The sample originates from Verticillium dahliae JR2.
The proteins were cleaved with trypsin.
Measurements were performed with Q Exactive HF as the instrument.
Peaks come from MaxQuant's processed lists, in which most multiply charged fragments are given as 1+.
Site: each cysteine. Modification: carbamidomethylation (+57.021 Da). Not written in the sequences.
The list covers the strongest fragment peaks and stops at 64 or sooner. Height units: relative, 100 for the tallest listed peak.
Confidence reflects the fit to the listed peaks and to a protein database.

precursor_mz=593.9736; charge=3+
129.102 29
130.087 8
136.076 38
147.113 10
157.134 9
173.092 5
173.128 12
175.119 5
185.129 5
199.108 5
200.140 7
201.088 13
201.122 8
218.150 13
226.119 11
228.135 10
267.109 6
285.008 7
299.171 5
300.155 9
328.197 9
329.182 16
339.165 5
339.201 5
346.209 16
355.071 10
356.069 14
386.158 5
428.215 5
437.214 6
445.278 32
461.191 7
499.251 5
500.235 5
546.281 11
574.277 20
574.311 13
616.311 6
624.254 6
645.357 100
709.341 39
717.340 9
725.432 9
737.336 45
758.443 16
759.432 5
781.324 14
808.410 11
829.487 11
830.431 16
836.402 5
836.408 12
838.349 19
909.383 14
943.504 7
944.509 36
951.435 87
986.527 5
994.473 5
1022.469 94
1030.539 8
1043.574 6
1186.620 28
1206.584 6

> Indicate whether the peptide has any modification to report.
Nope.

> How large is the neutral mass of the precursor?
From (m/z − 1.00728) × 3 we get 1778.899 Da.

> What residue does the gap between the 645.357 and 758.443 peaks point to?
Measured gap 113.086 versus residue mass 113.084: a match to leucine or isoleucine (L/I).

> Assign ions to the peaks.
129.10 = y1-H2O, 130.09 = y1-NH3, 136.08 = immonium Y, 147.11 = y1, 157.13 = AI-CO internal, 173.09 = AE-CO internal, 185.13 = AI internal, 200.14 = y2-H2O, 201.09 = AE internal, 201.12 = y2-NH3, 218.15 = y2, 228.14 = VQ internal, 267.11 = HE internal, 299.17 = VQA internal, 300.16 = DAI internal, 328.20 = y3-H2O, 329.18 = y3-NH3, 346.21 = y3, 428.22 = AEVQ internal, 437.21 = b4, 445.28 = y4, 461.19 = GHEH internal, 546.28 = a5, 574.28 = b5, 645.36 = y6, 709.34 = a6, 737.34 = b6, 758.44 = y7, 808.41 = a7, 829.49 = y8, 836.40 = b7, 944.51 = y9, 951.44 = b8, 994.47 = a9, 1022.47 = b9, 1043.57 = y10, 1206.58 = b11

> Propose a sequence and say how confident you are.
IGHEHYVDAIAEVQAK
Match probability: 0.99